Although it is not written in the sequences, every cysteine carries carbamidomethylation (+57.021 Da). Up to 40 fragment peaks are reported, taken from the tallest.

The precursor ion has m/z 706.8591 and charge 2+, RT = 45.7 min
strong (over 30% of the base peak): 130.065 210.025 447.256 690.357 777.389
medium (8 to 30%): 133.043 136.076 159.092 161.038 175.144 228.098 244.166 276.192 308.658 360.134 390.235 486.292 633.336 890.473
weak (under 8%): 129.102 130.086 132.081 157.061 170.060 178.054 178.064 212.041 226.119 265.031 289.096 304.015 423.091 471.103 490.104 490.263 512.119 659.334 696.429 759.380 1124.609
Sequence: CQAWGNPLPELK
P(correct): 60%
Could also be: another sequence or form, 40%
Peak assignments:
159.09  imm(W)
486.29  y4
133.04  a1
360.13  b3
289.10  b2
1124.61  y10
696.43  y6
129.10  y1-18
130.09  y1-17

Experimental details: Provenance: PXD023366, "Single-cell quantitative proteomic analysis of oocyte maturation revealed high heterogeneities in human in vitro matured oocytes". The analysed material came from Homo sapiens. Conditions of this sample: material: oocyte (single cell); time: germinal vesicle stage; treatment: none (immature). Proteolytic enzyme: trypsin. Mass spectrometer Q Exactive HF, fragmentation HCD.